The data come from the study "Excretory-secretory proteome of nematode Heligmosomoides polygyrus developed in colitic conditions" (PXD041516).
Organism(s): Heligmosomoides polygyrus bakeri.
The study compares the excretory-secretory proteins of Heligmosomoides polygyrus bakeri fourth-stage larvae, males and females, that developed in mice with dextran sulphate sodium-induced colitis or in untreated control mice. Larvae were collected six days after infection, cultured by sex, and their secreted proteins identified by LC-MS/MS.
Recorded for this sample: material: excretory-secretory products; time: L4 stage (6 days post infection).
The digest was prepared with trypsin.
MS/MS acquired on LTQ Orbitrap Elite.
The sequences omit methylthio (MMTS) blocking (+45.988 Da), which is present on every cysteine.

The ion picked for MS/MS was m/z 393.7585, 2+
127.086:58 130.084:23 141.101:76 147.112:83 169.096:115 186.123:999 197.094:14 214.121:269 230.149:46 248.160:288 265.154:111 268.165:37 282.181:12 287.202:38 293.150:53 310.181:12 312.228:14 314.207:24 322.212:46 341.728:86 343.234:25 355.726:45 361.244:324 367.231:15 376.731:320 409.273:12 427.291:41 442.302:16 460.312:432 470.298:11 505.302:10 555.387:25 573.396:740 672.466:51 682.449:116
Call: NVIVLTK [very high, 99%]
Modifications: none; Formula: C36H67N9O10; Error: +1.7 ppm; Explained intensity: 75%; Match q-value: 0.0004; Neutral mass: 785.502 Da; Order taken from the database: none
Explained peaks: 130.084 -> y1-NH3, 147.112 -> y1, 186.123 -> a2, 197.094 -> b2-NH3, 214.121 -> b2, 230.149 -> y2-H2O, 248.160 -> y2, 287.202 -> y5 2+, 312.228 -> internal VIV, 314.207 -> internal VLT, 343.234 -> y3-H2O, 361.244 -> y3, 427.291 -> internal IVLT, 442.302 -> y4-H2O, 460.312 -> y4, 555.387 -> y5-H2O, 573.396 -> y5, 672.466 -> y6